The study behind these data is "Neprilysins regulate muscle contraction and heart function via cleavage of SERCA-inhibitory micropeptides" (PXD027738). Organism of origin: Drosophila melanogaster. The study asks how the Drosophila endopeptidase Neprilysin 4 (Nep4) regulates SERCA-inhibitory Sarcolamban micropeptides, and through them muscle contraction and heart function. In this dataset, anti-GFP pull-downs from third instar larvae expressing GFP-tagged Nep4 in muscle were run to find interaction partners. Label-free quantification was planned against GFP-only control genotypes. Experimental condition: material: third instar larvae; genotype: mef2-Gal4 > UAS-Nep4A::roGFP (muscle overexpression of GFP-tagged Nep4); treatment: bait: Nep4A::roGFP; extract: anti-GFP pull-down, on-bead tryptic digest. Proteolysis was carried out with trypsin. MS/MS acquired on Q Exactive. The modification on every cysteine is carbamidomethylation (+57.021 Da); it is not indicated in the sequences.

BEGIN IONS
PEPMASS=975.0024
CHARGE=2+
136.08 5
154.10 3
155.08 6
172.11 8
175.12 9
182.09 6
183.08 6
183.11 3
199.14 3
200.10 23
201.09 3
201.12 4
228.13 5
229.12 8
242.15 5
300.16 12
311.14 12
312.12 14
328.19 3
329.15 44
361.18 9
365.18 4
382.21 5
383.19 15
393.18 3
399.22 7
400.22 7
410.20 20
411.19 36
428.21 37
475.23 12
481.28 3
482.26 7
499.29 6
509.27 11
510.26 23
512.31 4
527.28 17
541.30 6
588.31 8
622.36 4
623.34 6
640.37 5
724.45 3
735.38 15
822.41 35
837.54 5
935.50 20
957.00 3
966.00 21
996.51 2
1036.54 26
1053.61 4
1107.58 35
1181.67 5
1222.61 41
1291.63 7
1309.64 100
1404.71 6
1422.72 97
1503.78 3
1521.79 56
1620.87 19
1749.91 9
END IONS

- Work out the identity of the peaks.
  y12 (1309.64), y13 (1422.72), y14 (1521.79), b3 (329.15), y11 (1222.61), b4 (428.21), b4-17 (411.19), y10 (1107.58), y7 (822.41), y9 (1036.54), b5-17 (510.26), b2 (200.10), precursor-18^2 (966.00), b4-18 (410.20), y8 (935.50), y15 (1620.87), b5 (527.28), y6 (735.38), b3-17 (312.12), y4 (475.23), internal-AEV (300.16), b3-18 (311.14), b5-18 (509.27), y16 (1749.91), y1 (175.12), y3 (361.18), internal-EV (229.12), a2 (172.11), y5 (588.31), internal-AEVV (399.22), a4 (400.22), y12-18 (1291.63), y13-18 (1404.71), a5 (499.29), b2-18 (182.09), b6-17 (623.34), b2-17 (183.08), b6 (640.37), internal-IN (228.13), internal-LS (201.12), b6-18 (622.36), internal-AE (201.09), y14-18 (1503.78), internal-LS-18 (183.11), internal-EVV (328.19), internal-VV (199.14), b10-18 (996.51)

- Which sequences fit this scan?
  QAEVVLSDATLSFINGER (confidence 99%)

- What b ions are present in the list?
  b2, b3, b4, b5 and b6.

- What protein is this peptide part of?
  MIP03122p (hts-RF, B8A408), residues 155 to 172; the same sequence is also encoded elsewhere (other genes: 1).

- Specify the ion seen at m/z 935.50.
  Ion y8 is the peak at m/z 935.50: the last 8 residues (LSFINGER), charge 1+.

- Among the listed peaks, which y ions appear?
  y1, y3, y4, y5, y6, y7, y8, y9, y10, y11, y12, y13, y14, y15 and y16.